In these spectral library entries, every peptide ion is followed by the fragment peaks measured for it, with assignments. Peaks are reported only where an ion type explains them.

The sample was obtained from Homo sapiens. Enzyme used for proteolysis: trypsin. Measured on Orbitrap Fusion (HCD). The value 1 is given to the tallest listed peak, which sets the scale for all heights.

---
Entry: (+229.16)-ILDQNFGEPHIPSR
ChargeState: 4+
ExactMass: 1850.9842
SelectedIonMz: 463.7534
masses: [120.0804, 158.0922, 175.1185, 230.1691, 315.2585, 343.2539, 353.6999, 359.2037, 446.7266, 456.3354, 472.2862, 571.3627, 699.4223, 706.3929]
heights: [0.75, 0.26, 1.00, 0.71, 0.20, 0.54, 0.10, 0.23, 0.05, 0.09, 0.17, 0.18, 0.07, 0.11]
ion: ["Imm-F", "y1-NH3+", "y1+", "intact tag", "a1+", "b1+", "y6++", "y3+", "y8++", "b2+", "y4+", "b3+", "b4+", "y6+"]
Est. probability: 99%

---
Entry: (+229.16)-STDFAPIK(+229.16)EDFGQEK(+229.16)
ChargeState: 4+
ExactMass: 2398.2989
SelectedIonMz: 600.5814
masses: [120.0803, 183.1487, 186.0870, 211.1439, 230.1696, 244.1574, 308.1852, 317.1990, 376.2742, 418.2493, 487.3082, 505.3162, 533.2750, 568.4008, 602.3329, 616.3508, 633.3761, 652.3500, 659.8923, 673.3638, 680.3433, 690.3970, 697.4416, 715.4160, 719.8972, 723.3839, 751.3813, 776.4391, 781.9255, 812.4680, 815.9667, 816.4616, 824.9673, 837.4654, 952.4916, 1081.5356]
heights: [0.74, 0.16, 0.04, 0.04, 0.50, 0.04, 0.06, 0.04, 0.33, 0.04, 0.10, 0.31, 1.00, 0.05, 0.12, 0.04, 0.07, 0.09, 0.04, 0.06, 0.60, 0.19, 0.03, 0.05, 0.11, 0.10, 0.34, 0.06, 0.16, 0.14, 0.03, 0.05, 0.30, 0.09, 0.04, 0.03]
ion: ["Imm-F", "internal-PI-CO", "internal-GQ", "internal-PI", "intact tag", "y2-H2O++", "y3-H2O++", "b1+", "y1+", "b2+", "y2-H2O+", "y2+", "b3+", "internal-PIK(+229.16)", "internal-K(+229.16)ED", "y3-NH3+", "y3+", "a4+", "b8++", "y4-NH3+", "b4+", "y4+", "internal-PIK(+229.16)E", "internal-IK(+229.16)ED", "y8++", "a5+", "b5+", "y9++", "b10++", "internal-PIK(+229.16)ED", "y10-H2O++", "y10-NH3++", "y10++", "y5+", "y6+", "y7+"]
Est. probability: 99%

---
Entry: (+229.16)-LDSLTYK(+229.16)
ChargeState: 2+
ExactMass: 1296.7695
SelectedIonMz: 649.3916
masses: [136.0754, 230.1697, 315.2582, 343.2534, 376.2741, 458.2803, 517.3173, 539.3374, 545.3123, 630.4001, 640.3853, 658.3949, 731.4528, 741.4339, 753.4711, 759.4447, 840.5015, 894.5130, 922.5082, 955.5260]
heights: [0.03, 1.00, 0.18, 0.14, 0.31, 0.45, 0.05, 0.24, 0.23, 0.12, 0.31, 0.19, 0.03, 0.08, 0.09, 0.20, 0.21, 0.06, 0.08, 0.18]
ion: ["Imm-Y", "intact tag", "a1+", "b1+", "y1+", "b2+", "a3+", "y2+", "b3+", "a4+", "y3+", "b4+", "a5+", "b5-H2O+", "y4+", "b5+", "y5+", "a6+", "b6+", "y6+"]
Est. probability: 99%

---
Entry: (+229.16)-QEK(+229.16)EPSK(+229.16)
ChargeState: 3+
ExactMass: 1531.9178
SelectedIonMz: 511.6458
masses: [230.1692, 330.2290, 358.2267, 376.2747, 422.7639, 463.3084, 487.2841, 505.6348, 523.8313, 560.3574, 588.3509, 973.5675]
heights: [1.00, 0.14, 0.22, 0.23, 0.09, 0.12, 0.52, 0.10, 0.18, 0.84, 0.43, 0.09]
ion: ["intact tag", "a1+", "b1+", "y1+", "b3++", "y2+", "b4++", "parent-H2O+++", "y5++", "y3+", "y6++", "b4+"]
Est. probability: 99%